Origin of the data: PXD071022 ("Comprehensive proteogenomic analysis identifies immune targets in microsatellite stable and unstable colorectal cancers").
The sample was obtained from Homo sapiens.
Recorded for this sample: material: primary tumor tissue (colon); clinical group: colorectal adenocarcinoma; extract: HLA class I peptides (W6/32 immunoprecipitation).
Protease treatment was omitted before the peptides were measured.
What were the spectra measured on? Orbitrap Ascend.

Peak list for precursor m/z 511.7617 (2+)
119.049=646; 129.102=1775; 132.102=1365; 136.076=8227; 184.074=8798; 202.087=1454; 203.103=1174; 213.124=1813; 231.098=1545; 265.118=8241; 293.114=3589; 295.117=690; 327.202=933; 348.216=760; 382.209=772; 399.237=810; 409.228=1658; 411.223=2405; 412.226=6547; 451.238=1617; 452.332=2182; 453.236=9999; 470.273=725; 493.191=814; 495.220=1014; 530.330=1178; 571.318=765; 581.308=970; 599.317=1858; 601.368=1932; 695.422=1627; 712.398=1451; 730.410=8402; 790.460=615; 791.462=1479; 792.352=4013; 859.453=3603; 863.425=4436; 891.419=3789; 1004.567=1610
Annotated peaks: y1 +L at 132.102; y5 at 530.330; y6 +A at 601.368; y7 +E at 730.410; y8 +E at 859.453; b2 +YE at 293.114; b4 +EA at 493.191; b7 +KGN at 792.352; b8 +V at 891.419; y3-H2O at 327.202; y7-H2O at 712.398; a2 at 265.118; a8 at 863.425; internal-KGNV at 399.237; imm. Y at 136.076
Ranked matches:
1) YEEAKGNVL, 99%
Error: +0.8 ppm; Observed mass: 1021.509 Da; Stretches of unproven order: K5-N7